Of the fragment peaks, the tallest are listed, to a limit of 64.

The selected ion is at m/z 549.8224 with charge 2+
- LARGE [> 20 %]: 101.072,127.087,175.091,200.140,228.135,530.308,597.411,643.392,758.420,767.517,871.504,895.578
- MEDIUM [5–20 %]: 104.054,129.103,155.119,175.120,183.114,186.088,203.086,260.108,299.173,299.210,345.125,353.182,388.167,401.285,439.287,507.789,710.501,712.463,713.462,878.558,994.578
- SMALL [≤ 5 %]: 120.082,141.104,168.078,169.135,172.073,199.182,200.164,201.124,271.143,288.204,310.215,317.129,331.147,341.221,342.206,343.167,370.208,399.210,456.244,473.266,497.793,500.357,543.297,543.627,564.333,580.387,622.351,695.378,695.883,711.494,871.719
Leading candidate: NIIDLGLNAR [0.99]
PTMs: none
Matched intensity: 37%
Bond coverage: 5 of 9
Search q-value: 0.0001
Source protein: Arsenite methyltransferase (DEACI_2790, A0A8S0Y0Q8)
Neutral mass: 1097.630 Da
Labelled peaks: 175.12 is y1, 530.31 is y5, 643.39 is y6, 758.42 is y7, 871.50 is y8, 228.14 is b2, 341.22 is b3, 456.24 is b4, 200.14 is a2, 299.17 is internal LNA, 342.21 is internal IID
Likely interfering peptide: AMQGLPVIIR, 2+, precursor 549.33. Ions: 203.09 is b2, 288.20 is y2, 331.15 is b3, 388.17 is b4, 500.36 is y4, 597.41 is y5, 710.50 is y6, 767.52 is y7, 895.58 is y8

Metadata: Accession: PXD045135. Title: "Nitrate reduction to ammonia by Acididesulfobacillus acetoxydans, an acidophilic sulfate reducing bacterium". This one is from Acididesulfobacillus acetoxydans. Sample conditions: strain: DSM 29876; material: cells; medium: anoxic basal medium with glycerol and yeast extract; time: mid-exponential phase; treatment: nitrate as electron acceptor (20 mM nitrate). Protease used: trypsin. Recorded with HCD fragmentation (instrument: Orbitrap Exploris 480).